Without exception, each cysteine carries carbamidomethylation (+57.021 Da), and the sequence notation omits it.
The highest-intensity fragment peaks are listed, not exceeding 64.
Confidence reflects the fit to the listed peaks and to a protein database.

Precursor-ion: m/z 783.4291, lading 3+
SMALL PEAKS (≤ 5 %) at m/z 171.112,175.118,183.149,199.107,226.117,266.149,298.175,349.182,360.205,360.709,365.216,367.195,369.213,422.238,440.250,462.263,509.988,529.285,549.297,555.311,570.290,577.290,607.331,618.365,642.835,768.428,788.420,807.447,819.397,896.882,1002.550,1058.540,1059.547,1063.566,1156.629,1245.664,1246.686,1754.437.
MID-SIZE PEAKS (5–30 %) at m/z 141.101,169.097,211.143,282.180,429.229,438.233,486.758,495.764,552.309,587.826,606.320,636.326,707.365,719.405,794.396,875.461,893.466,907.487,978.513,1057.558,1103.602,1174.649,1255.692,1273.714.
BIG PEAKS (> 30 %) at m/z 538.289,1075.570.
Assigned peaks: y1 +R = 175.118 | y3 +SS = 349.182 | y4 +L = 462.263 | y5 +S = 549.297 | y6 +S = 636.326 | y7 +A = 707.365 | y8 +S = 794.396 | y9 +L = 907.487 | y10 +A = 978.513 | y11 +P = 1075.570 | y11++ = 538.289 | y12++ +V = 587.826 | y13 +A = 1245.664 | b2 +TP = 199.107 | b4 +PA = 367.195 | b7 +PAA = 606.320 | b8 +L = 719.405 | b10 +SS = 893.466 | b12 +PL = 1103.602 | b13 +A = 1174.649 | b14 +V = 1273.714 | y5-H2O++ = 266.149 | y11-H2O = 1057.558 | y11-NH3 = 1058.540 | y11-H2O++ = 529.285 | b9-H2O = 788.420 | b10-H2O = 875.461 | b13-H2O = 1156.629 | b14-H2O = 1255.692 | a2 = 171.112 | PA-CO internal = 141.101 | PA internal = 169.097 | PL-CO internal = 183.149 | PL internal = 211.143 | PLA internal = 282.180 | SPL internal = 298.175 | SPLA internal = 369.213 | PAALS internal = 440.250 | y11-NH3 M+1 = 1059.547
ID: TPPAPAALSSPLAVPALSASSLSSR
Reliability: 99%
Explained intensity: 83%; Cleavages seen: 17 of 24; Protein: Zinc finger protein 692 (ZNF692, Q9BU19); Location: 242-266; Order not shown by the fragments: T1-P2, P3-A4, P5-A7, P11-L12

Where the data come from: Species: Homo sapiens. Fragmentation = HCD.